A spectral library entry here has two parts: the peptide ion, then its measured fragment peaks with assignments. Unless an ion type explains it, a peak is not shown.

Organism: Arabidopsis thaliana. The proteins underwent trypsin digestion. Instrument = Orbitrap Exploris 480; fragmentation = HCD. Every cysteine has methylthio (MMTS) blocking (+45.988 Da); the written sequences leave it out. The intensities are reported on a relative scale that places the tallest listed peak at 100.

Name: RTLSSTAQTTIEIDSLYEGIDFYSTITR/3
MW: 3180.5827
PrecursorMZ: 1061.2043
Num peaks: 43
120.081 9 immonium F
136.076 33 immonium Y
175.120 12 y1
197.129 8 internal TL-H2O
215.140 15 internal TL
243.135 12 internal IE
276.168 17 y2
293.114 16 internal YE
389.253 8 y3
490.302 12 y4
515.272 35 b10-H2O²⁺
571.816 37 b11-H2O²⁺
577.330 29 y5
636.338 8 b12-H2O²⁺
645.342 34 b12²⁺
717.391 8 b7
740.396 29 y6
793.911 11 b15-H2O²⁺
802.912 17 b15²⁺
845.451 34 b8
887.470 36 y7
946.496 22 b9
1002.494 70 y8
1029.537 13 b10-H2O
1047.552 37 b10
1115.581 15 y9
1132.639 12 a11
1160.635 41 b11
1172.599 100 y10
1289.671 69 b12
1301.643 53 y11
1402.770 12 b13
1464.706 66 y12
1517.763 13 b14
1577.790 10 y13
1578.790 18 y13 M+1
1586.809 17 b15-H2O
1604.828 9 b15
1664.817 8 y14
1665.817 11 y14 M+1
1689.900 10 a16
1717.899 12 b16
1779.859 16 y15
ID confidence: secure

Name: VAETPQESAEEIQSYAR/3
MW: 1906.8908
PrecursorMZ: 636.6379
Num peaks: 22
136.076 21 immonium Y
143.118 39 a2
171.113 44 b2
175.119 24 y1
229.130 18 y2-NH3
246.156 11 y2
300.155 11 b3
355.162 25 internal PQE
401.202 15 b4
409.221 16 y3
496.252 65 y4
606.301 12 y5-H2O
607.285 19 y5-NH3
624.311 100 y5
737.399 38 y6
755.358 10 b7
824.382 10 b8-H2O
866.438 34 y7
995.479 32 y8
1066.517 15 y9
1153.541 16 y10
1282.589 11 y11
ID confidence: secure

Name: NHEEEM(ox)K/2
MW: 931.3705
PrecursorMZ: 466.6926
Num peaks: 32
129.103 100 y1-H2O
130.087 26 y1-NH3
147.113 44 y1
224.115 16 a2
230.151 43 y2-CH4SO
235.083 72 b2-NH3
252.110 95 b2
267.110 6 internal HE
276.139 6 y2-H2O
294.149 32 y2
363.142 6 b3-H2O
364.126 14 b3-NH3
377.673 46 y6-CH4SO²⁺
381.153 22 b3
405.179 13 y3-H2O
409.672 49 y6²⁺
423.192 5 y3
434.695 54 precursor-CH4SO²⁺
457.689 6 precursor-H2O²⁺
458.181 29 precursor-NH3²⁺
488.237 10 y4-CH4SO
493.169 14 b4-NH3
510.196 17 b4
525.197 11 internal HEEE
552.236 12 y4
617.279 47 y5-CH4SO
622.213 23 b5-NH3
639.238 33 b5
663.269 12 y5-H2O
681.278 38 y5
722.278 7 b6-CH4SO
786.277 5 b6
ID confidence: secure

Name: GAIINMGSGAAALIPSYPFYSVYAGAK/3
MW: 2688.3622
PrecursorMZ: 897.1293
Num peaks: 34
120.081 35 immonium F
129.103 16 y1-H2O
136.076 60 immonium Y
147.114 22 y1
157.098 15 internal PS-CO
167.083 25 internal PS-H2O
185.093 41 internal PS
200.104 11 internal GAA
201.125 12 y2-NH3
228.137 10 internal IN
242.151 32 b3
245.130 12 internal PF
261.125 14 internal YP
330.146 32 internal PSY-H2O
348.157 13 internal PSY
355.234 10 b4
452.252 10 b5-NH3
509.274 16 y5
551.785 26 y10²⁺
592.276 8 internal PSYPF
633.313 11 y11²⁺
695.376 22 y7
725.362 14 y13²⁺
725.862 21 y13²⁺ M+1
858.436 21 y8
943.461 14 b11
997.478 21 b12-NH3
1005.505 18 y9
1014.509 37 b12
1102.563 98 y10
1127.596 29 b13
1265.625 20 y11
1352.646 10 y12
1449.705 100 y13
ID confidence: secure

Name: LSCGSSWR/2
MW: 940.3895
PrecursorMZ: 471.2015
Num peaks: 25
158.093 3 y1-NH3
159.092 10 immonium W
173.129 40 a2
175.119 13 y1
183.113 6 b2-H2O
201.124 23 b2
207.026 2 internal CG
209.042 4 internal SC-CO
237.037 1 internal SC
274.120 3 internal SW
332.110 2 b3-H2O
344.172 6 y2-NH3
361.199 2 y2
431.204 2 y3-NH3
448.232 5 y3
518.239 1 y4-NH3
535.264 10 y4
574.275 2 y5-H2O
575.260 2 y5-NH3
592.285 41 y5
723.272 3 y6-H2O
724.260 4 y6-NH3
741.282 97 y6
810.303 9 y7-H2O
828.315 100 y7
ID confidence: secure

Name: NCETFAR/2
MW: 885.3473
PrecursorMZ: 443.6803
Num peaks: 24
120.081 15 immonium F
158.093 5 y1-NH3
175.120 33 y1
219.114 3 internal FA
221.129 5 internal TF-CO
229.130 14 y2-NH3
236.053 39 a2
246.157 32 y2
247.021 10 b2-NH3
249.125 4 internal TF
251.053 9 internal CE-CO
264.048 17 b2
279.048 3 internal CE
376.064 3 b3-NH3
376.199 8 y3-NH3
393.092 5 b3
393.225 44 y3
476.260 5 y4-H2O
477.250 3 y4-NH3
494.273 100 y4
605.305 32 y5-H2O
623.316 88 y5
754.304 4 y6-H2O
772.314 35 y6
ID confidence: secure